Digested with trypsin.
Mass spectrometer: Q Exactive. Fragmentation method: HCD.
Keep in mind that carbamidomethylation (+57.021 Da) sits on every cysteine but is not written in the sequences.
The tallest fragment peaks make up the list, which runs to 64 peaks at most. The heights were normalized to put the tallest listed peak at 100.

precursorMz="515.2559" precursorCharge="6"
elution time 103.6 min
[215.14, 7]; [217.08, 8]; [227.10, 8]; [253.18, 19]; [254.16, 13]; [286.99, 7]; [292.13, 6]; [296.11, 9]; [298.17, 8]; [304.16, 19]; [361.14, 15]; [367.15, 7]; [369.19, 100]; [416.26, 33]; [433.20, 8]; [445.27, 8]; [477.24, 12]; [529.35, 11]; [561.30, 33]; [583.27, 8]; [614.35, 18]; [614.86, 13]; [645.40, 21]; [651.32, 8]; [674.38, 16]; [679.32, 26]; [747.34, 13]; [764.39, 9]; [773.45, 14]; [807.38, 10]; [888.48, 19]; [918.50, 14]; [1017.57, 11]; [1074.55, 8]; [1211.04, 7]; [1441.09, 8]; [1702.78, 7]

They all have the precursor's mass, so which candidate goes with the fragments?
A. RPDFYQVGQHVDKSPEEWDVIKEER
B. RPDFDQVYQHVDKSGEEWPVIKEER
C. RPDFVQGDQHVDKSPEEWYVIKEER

A
Ion types: b and y; matched: 12 for A, 7 for B and 7 for C.

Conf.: firm, 99%
Ion assignments: 304.16 is y2, 433.20 is y3, 561.30 is y4, 674.38 is y5, 773.45 is y6, 888.48 is y7, 1074.55 is y8, 477.24 is y11^3, 254.16 is b2, 369.19 is b3, 679.32 is b5, 807.38 is b6, 651.32 is a5, 227.10 is internal PE, 292.13 is internal YQ